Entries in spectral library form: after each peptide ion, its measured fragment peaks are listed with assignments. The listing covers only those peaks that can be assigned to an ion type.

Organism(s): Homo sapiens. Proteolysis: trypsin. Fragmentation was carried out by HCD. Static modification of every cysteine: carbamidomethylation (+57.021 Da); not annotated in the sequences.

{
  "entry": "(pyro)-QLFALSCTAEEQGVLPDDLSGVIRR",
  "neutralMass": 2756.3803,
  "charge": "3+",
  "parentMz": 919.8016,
  "mz": [120.08, 173.09, 175.12, 191.12, 197.13, 201.12, 219.11, 225.12, 248.07, 258.11, 272.16, 285.16, 328.11, 344.20, 372.19, 400.76, 415.24, 443.23, 458.27, 556.31, 564.31, 620.85, 625.33, 643.34, 698.90, 754.42, 762.93, 783.49, 800.51, 818.45, 827.45, 882.96, 891.97, 898.51, 915.54, 927.49, 978.01, 1049.52, 1058.03, 1092.54, 1101.54, 1110.59, 1127.62, 1149.58, 1158.09, 1223.68, 1240.69],
  "h": [100, 2, 15, 3, 2, 5, 4, 2, 2, 3, 3, 2, 3, 13, 87, 8, 5, 47, 9, 9, 21, 13, 2, 5, 7, 5, 5, 3, 19, 3, 8, 2, 7, 4, 11, 9, 11, 3, 13, 4, 37, 10, 4, 2, 9, 4, 2],
  "ion": ["Imm-F", "internal TA", "y1", "internal FA-CO", "a2", "internal LS", "internal FA", "b2", "internal SC", "internal EQ", "internal ALS", "internal QGV", "internal PDD", "a3", "b3", "y7++", "a4", "b4", "y8++", "b5", "y10++", "y11++", "b6-H2O", "b6", "y13++", "y14-NH3++", "y14++", "y7-NH3", "y7", "y15-H2O++", "y15++", "y16-H2O++", "y16++", "y8-NH3", "y8", "y17++", "y18++", "y19-NH3++", "y19++", "y20-H2O++", "y20++", "y10-NH3", "y10", "y21-NH3++", "y21++", "y11-NH3", "y11"]
}
Confidence in the match: very high, 99%